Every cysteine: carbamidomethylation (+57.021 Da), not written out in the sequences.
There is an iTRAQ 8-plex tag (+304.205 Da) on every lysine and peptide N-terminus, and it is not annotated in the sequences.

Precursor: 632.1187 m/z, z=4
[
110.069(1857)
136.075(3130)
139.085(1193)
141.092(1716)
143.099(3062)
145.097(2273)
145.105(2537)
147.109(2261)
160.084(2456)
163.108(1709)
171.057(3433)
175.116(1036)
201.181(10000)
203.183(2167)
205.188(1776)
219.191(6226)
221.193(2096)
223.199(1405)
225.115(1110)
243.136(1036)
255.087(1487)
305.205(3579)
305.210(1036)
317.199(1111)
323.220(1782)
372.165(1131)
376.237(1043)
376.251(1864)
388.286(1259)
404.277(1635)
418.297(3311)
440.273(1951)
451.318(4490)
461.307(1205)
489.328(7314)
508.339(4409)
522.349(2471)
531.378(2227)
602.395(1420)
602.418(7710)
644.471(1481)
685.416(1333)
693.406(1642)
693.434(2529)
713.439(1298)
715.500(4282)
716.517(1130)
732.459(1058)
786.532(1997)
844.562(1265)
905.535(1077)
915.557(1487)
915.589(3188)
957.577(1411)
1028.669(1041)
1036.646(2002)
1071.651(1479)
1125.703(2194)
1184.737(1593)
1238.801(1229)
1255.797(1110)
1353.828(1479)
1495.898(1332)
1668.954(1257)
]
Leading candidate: ALKDFVASIDATYAK, probability 99%
PTMs: only the fixed ones; Mass error: -8.4 ppm; Intensity explained: 18%; Residues whose order the peaks leave open: K3-D4, F5-A7, S8-D10, A11-T12
Assigned peaks: 136.08 -> imm. Y, 305.21 -> whole tag, 376.25 -> b(1), 451.32 -> y(1), 489.33 -> b(2), 522.35 -> y(2), 685.42 -> y(3), 1036.65 -> b(4), 1353.83 -> b(7), 1668.95 -> b(10)

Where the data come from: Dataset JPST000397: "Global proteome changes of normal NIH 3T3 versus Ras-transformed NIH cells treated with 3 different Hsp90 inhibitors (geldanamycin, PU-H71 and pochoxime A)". The biological source of the sample is Mus musculus. Sample details: material: cultured fibroblast cells; time: 24 h treatment; medium: DMEM with 10% fetal bovine serum; mixed in run: normal NIH-3T3 and Ras-transformed NIH-3T3 cells treated with vehicle (DMSO), geldanamycin, PU-H71 or pochoxime A. The digestion used trypsin. The peptides were measured on TripleTOF 5600.